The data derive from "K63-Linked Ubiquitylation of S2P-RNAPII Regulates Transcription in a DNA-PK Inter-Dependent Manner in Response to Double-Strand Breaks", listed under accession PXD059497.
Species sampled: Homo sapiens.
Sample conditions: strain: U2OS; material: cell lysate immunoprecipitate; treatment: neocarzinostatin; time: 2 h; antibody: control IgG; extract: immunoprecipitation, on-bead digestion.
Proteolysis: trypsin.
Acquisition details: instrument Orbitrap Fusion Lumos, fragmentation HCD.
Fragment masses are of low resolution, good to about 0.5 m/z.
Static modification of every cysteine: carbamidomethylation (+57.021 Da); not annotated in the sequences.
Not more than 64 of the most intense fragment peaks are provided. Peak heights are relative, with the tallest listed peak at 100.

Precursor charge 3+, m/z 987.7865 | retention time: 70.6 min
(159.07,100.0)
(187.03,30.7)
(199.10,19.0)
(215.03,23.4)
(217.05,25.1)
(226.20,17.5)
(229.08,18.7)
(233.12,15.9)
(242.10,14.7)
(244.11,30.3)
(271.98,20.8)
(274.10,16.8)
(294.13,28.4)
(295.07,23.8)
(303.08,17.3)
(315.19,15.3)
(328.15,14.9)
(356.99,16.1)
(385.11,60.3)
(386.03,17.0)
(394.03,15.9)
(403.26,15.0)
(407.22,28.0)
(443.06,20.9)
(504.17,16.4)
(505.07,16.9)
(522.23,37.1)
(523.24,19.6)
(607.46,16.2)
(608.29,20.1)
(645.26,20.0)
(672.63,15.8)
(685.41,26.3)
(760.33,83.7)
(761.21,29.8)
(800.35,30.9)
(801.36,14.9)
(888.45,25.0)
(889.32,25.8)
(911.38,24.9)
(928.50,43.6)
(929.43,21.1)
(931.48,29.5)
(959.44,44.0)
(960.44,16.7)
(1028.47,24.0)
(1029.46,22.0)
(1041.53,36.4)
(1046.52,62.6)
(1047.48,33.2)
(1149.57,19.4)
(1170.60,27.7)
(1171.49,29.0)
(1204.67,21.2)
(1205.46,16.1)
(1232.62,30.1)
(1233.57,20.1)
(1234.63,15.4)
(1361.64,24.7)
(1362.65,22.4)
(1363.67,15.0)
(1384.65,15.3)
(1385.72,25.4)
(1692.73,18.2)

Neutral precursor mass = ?
The m/z less the proton mass (1.00728), all multiplied by 3, is 2960.338 Da.

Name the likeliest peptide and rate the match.
RDLPYDQASWESEDVEIQDYDLFK (confidence 99%)

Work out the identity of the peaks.
159.07 is imm W | 242.10 is b_4^2+ | 244.11 is a_2 | 271.98 is b_2 | 294.13 is y_2 | 385.11 is b_3 | 386.03 is b_3 13C | 407.22 is y_3 | 522.23 is y_4 | 645.26 is b_5 | 685.41 is y_5 | 760.33 is b_6 | 761.21 is b_6 13C | 800.35 is y_6 | 801.36 is y_6 13C | 888.45 is b_7 | 911.38 is y_7-17 | 928.50 is y_7 | 929.43 is y_7 13C | 931.48 is a_8 | 959.44 is b_8 | 960.44 is b_8 13C | 1028.47 is b_9-18 or y_17-18^2+ | 1041.53 is y_8 | 1046.52 is b_9 | 1047.48 is b_9 13C | 1170.60 is y_9 | 1232.62 is b_10 | 1233.57 is b_10 13C | 1361.64 is b_11 | 1362.65 is b_11 13C | 1384.65 is y_11 | 1692.73 is b_14

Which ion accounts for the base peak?
m/z 159.07 is due to imm W, that is, the immonium ion of tryptophan.

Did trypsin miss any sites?
Total missed: 1 (after R1).

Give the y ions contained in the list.
y2, y3, y4, y5, y6, y7, y8, y9 and y11.

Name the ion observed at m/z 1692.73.
The ion b_14 accounts for m/z 1692.73: the first 14 residues (RDLPYDQASWESED), charge 1+.